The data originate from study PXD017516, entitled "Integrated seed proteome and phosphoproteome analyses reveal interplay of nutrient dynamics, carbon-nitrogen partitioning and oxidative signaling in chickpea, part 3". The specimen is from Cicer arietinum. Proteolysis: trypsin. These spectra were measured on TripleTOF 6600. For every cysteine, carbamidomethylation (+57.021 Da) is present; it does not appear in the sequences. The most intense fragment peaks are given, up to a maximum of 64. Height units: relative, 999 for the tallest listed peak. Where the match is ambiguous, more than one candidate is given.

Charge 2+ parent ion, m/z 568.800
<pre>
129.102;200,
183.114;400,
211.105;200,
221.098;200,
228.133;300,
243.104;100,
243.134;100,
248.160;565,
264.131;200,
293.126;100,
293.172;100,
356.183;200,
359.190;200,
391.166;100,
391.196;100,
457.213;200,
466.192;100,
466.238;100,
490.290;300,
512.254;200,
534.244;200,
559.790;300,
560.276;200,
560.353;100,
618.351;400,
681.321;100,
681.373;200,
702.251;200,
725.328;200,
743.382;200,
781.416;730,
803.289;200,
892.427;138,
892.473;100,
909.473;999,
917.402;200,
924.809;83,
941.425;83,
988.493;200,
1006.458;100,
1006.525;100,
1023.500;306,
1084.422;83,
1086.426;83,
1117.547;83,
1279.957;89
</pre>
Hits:
* LNQYQIETK	very high
Molecular formula: C50H81N13O17
Monoisotopic mass: 1135.5873 Da
Source protein: Protein unc-13 homolog isoform X1 (LOC101495068, A0A1S2YWJ3)
Residues: 700-708
Taxon: Cicer arietinum
Neutral mass: 1135.585 Da
Order taken from the database: I6-E7, T8-K9
Labelled peaks: 248.160 = y2, 490.290 = y4, 618.351 = y5, 781.416 = y6, 909.473 = y7, 1023.500 = y8, 512.254 = y8^2, 228.133 = b2, 129.102 = y1-H2O, 359.190 = y3-H2O, 892.427 = y7-NH3, 211.105 = b2-NH3, 743.382 = b6-NH3, 559.790 = p-H2O^2, 243.134 = internal IE